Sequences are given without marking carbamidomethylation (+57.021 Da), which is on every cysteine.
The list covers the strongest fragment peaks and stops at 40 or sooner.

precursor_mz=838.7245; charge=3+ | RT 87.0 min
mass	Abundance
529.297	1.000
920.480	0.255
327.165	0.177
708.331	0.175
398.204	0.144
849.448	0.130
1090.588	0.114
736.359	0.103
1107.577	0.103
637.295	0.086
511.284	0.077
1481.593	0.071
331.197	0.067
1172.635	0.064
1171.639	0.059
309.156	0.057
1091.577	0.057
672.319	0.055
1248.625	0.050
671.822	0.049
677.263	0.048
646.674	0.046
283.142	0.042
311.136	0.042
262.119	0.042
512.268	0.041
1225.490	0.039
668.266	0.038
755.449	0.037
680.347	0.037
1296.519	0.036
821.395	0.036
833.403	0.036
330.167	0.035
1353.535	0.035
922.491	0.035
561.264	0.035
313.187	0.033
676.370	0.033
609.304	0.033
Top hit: FNSDSHSSTFDAGAGIALNDNFVK
Probability correct: 0.90
Calculated monoisotopic mass: 2513.1459 Da; Precursor mass error: +2.3 ppm; Backbone bonds with an ion: 9 of 23
Matched peaks:
- y6+, 736.359
- y7+, 849.448
- y8+, 920.480
- y10+, 1090.588
- b2+, 262.119
- b11+, 1225.490
- b12+, 1296.519
- b13+, 1353.535
- b13++, 677.263
- b15+, 1481.593
- b13-H2O++, 668.266
- internal-AGIA, 313.187

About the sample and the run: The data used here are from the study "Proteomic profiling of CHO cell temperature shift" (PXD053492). The sample under study is from Cricetulus griseus. Experimental condition: strain: CHO-K1 (monoclonal antibody producing); material: cells; medium: SFM-II; treatment: 37 °C (no shift). Digested with trypsin. Fragmentation: HCD; instrument: Orbitrap Eclipse.